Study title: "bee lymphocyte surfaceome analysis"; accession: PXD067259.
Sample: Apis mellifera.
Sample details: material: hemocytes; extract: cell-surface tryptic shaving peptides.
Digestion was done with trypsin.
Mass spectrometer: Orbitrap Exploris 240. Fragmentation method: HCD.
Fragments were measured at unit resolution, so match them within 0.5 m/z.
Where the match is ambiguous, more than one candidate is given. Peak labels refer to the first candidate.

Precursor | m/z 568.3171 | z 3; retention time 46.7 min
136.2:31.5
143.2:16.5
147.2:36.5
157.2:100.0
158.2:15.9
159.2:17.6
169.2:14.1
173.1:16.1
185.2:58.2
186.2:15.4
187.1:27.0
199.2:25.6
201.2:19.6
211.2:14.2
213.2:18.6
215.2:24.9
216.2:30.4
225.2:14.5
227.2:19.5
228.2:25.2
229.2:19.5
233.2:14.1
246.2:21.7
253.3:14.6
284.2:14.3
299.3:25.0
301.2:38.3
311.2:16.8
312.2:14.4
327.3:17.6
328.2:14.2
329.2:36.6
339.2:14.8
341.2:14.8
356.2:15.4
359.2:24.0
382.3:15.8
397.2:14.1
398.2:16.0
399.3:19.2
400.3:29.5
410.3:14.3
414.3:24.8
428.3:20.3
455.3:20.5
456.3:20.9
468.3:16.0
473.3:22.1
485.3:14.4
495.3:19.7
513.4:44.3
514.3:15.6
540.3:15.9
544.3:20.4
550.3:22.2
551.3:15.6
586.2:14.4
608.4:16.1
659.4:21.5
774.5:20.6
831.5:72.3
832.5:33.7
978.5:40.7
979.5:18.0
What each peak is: 147.2 y1 +K | 246.2 y2 +V | 359.2 y3 +L | 473.3 y4 +N | 544.3 y5 +A | 659.4 y6 +D | 774.5 y7 +D | 831.5 y8 +G | 978.5 y9 +F | 185.2 b2 +AI | 399.3 b4 +LT | 513.4 b6 +GG | 228.2 y2-H2O | 495.3 b6-H2O | 608.4 b7-H2O | 157.2 a2 | 514.3 b6 M+1 | 832.5 y8 M+1 | 979.5 y9 M+1
Matches:
#1 AILTGGIVFGDDANLVK | confident, 99%
Modified residues: none; Error: -0.4 ppm; Share of listed intensity explained: 42%; Bonds covered: 12 of 16; Protein: Heat shock protein 60A (409384, A0A7M7R753); Position in protein: 312-328; Species: Apis mellifera; Observed mass: 1701.929 Da